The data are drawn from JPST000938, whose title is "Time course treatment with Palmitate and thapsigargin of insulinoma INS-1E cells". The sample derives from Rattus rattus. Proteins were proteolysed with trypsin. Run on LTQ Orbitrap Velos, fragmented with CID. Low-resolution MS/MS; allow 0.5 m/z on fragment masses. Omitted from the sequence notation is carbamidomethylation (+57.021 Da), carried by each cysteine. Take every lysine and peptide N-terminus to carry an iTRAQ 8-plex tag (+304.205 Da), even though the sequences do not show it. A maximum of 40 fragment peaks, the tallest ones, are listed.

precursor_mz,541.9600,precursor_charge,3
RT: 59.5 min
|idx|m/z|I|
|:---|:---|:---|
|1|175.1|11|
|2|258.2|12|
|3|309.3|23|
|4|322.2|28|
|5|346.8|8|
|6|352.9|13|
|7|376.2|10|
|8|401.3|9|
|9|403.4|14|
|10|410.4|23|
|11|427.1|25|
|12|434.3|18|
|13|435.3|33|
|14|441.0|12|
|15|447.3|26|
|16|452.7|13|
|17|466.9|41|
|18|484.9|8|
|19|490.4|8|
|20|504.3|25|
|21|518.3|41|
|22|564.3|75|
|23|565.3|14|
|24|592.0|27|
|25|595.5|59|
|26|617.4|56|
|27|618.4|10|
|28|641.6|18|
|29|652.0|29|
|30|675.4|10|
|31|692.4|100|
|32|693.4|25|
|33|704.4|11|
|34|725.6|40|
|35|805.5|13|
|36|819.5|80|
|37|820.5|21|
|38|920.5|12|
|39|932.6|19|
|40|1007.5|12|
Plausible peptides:
1. AAAVSDIQELM[Oxidation]R - near certain, 99%
Mods: oxidation on M11
Molecular formula: C61[13C]7H118N19[15N]O23S
Theoretical neutral mass: 1622.8605 Da
Precursor mass error: -1.4 ppm
Bonds covered: 11 of 11
Protein: 26S proteasome non-ATPase regulatory subunit 9 (Psmd9, Q9WTV5)
Neutral mass: 1622.858 Da
Residues the ladder does not order: none
Interpreted peaks: y1 (175.1); b4²⁺ (309.3); y2 (322.2); y5²⁺ (346.8); b5²⁺ (352.9); b1 (376.2); b6-H2O²⁺ (401.3); y6²⁺ (403.4); b6²⁺ (410.4); y3 (435.3); b2 (447.3); b7²⁺ (466.9); a3 (490.4); y8²⁺ (504.3); b3 (518.3); y4 (564.3); y4 isotope (565.3); b9²⁺ (595.5); b4 (617.4); b4 isotope (618.4); b10²⁺ (652.0); y5-NH3 (675.4); y5 (692.4); y5 isotope (693.4); b5 (704.4); b11²⁺ (725.6); y6 (805.5); b6 (819.5); b6 isotope (820.5); y7 (920.5); b7 (932.6); y8 (1007.5)